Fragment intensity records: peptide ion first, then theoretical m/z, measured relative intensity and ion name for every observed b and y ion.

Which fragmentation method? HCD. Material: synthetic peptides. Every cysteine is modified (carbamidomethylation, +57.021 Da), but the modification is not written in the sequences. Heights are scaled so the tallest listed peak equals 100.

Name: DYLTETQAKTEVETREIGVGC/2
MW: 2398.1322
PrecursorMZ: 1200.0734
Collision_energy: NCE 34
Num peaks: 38
179.048 11 y(1)
236.070 23 y(2)
279.098 95 b(2)
335.138 3 y(3)
392.182 43 b(3)
493.229 30 b(4)
505.244 4 y(5)
622.272 9 b(5)
723.320 12 b(6)
739.369 7 y(13)++
774.888 2 y(14)++
790.388 10 y(7)
838.917 4 y(15)++
851.378 3 b(7)
883.434 2 b(15)++
889.441 15 y(16)++
891.435 47 y(8)
922.415 12 b(8)
947.955 11 b(16)++
953.962 7 y(17)++
1004.497 24 b(17)++
1020.478 36 y(9)
1033.008 7 b(18)++
1061.028 10 y(19)++
1082.542 9 b(19)++
1111.053 5 b(20)++
1119.546 37 y(10)
1142.560 7 y(20)++
1151.558 8 b(10)
1248.589 40 y(11)
1280.600 5 b(11)
1349.637 100 y(12)
1379.669 3 b(12)
1477.732 65 y(13)
1548.769 66 y(14)
1676.827 25 y(15)
1777.875 24 y(16)
1906.917 8 y(17)

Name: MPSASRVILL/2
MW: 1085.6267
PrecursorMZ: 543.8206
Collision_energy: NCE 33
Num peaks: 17
132.102 17 y(1)
229.101 5 b(2)
245.186 28 y(2)
315.655 1 b(6)++
316.133 7 b(3)
365.189 8 b(7)++
386.258 1 y(7)++
421.731 9 b(8)++
478.300 60 y(9)++
613.440 4 y(5)
630.303 3 b(6)
700.472 17 y(6)
729.371 10 b(7)
771.509 28 y(7)
842.455 23 b(8)
858.541 100 y(8)
955.594 87 y(9)

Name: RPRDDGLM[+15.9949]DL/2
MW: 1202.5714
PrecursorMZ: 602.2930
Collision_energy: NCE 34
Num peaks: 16
132.102 9 y(1)
247.129 17 y(2)
254.161 12 b(2)
320.662 100 b(5)++
349.172 8 b(6)++
394.164 16 y(3)
405.714 19 b(7)++
410.262 9 b(3)
479.232 17 b(8)++
525.289 25 b(4)
536.746 81 b(9)++
564.270 5 y(5)
640.316 22 b(5)
679.297 3 y(6)
950.425 5 y(8)
1047.478 6 y(9)

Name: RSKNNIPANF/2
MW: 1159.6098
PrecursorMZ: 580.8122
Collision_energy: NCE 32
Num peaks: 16
166.086 9 y(1)
280.129 30 y(2)
300.664 2 b(5)++
351.166 5 y(3)
357.206 5 b(6)++
405.733 5 b(7)++
441.251 10 b(8)++
448.219 57 y(4)
486.278 2 b(4)
498.273 10 b(9)++
561.303 3 y(5)
600.321 28 b(5)
713.405 100 b(6)
810.458 2 b(7)
881.495 23 b(8)
995.538 6 b(9)

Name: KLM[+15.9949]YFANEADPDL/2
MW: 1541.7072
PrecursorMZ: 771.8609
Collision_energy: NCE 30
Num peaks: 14
132.102 4 y(1)
242.186 1 b(2)
247.129 10 y(2)
344.182 100 y(3)
389.222 5 b(3)
459.209 12 y(4)
507.242 4 b(8)++
552.285 6 b(4)
699.353 7 b(5)
770.391 10 b(6)
884.433 6 b(7)
1013.476 5 b(8)
1084.513 5 b(9)
1199.540 36 b(10)

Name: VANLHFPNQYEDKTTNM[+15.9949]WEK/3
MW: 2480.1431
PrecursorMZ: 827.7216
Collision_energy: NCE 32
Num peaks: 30
147.113 38 y(1)
171.113 38 b(2)
276.155 24 y(2)
285.156 90 b(3)
462.235 24 y(3)
511.264 26 b(9)++
527.255 33 y(8)++
535.299 69 b(5)
584.769 19 y(9)++
609.270 5 y(4)
649.290 5 y(10)++
682.367 98 b(6)
723.313 17 y(5)
730.822 7 y(11)++
794.851 2 y(12)++
824.361 21 y(6)
829.402 5 b(14)++
851.872 5 y(13)++
893.463 17 b(8)
900.399 100 y(14)++
925.408 60 y(7)
973.933 74 y(15)++
1010.465 36 b(17)++
1021.521 31 b(9)
1042.463 55 y(16)++
1053.503 17 y(8)
1168.530 26 y(9)
1184.585 12 b(10)
1297.573 19 y(10)
1428.654 5 b(12)

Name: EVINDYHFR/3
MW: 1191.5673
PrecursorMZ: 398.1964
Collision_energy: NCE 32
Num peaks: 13
175.119 43 y(1)
229.118 5 b(2)
230.127 45 y(3)++
311.658 42 y(4)++
322.187 86 y(2)
342.202 5 b(3)
369.172 29 y(5)++
426.193 52 y(6)++
459.246 100 y(3)
482.735 8 y(7)++
622.310 96 y(4)
737.337 63 y(5)
851.379 94 y(6)

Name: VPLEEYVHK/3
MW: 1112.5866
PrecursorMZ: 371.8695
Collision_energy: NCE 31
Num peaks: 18
142.589 3 y(2)++
147.113 20 y(1)
192.124 2 y(3)++
197.128 9 b(2)
273.655 6 y(4)++
284.172 100 y(2)
310.213 2 b(3)
383.240 27 y(3)
402.698 3 y(6)++
439.255 4 b(4)
459.240 8 y(7)++
507.766 10 y(8)++
546.303 20 y(4)
568.298 3 b(5)
675.346 27 y(5)
731.361 4 b(6)
804.389 49 y(6)
917.473 28 y(7)

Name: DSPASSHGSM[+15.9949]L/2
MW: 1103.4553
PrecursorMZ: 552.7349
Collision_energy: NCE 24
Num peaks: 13
132.102 1 y(1)
203.066 5 b(2)
279.137 2 y(2)
371.156 2 b(4)
451.705 100 y(9)++
487.188 4 b(10)++
495.221 2 y(10)++
647.282 2 y(6)
734.314 5 y(7)
805.351 4 y(8)
826.333 1 b(9)
902.404 9 y(9)
973.368 2 b(10)

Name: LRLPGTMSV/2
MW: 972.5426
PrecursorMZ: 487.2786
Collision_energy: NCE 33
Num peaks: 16
118.086 40 y(1)
205.118 100 y(2)
270.192 18 b(2)
319.703 3 b(6)++
336.159 4 y(3)
383.277 16 b(3)
385.223 3 b(7)++
428.739 5 b(8)++
480.329 2 b(4)
537.351 15 b(5)
591.281 6 y(6)
638.398 86 b(6)
704.365 2 y(7)
769.439 80 b(7)
856.471 33 b(8)
860.466 2 y(8)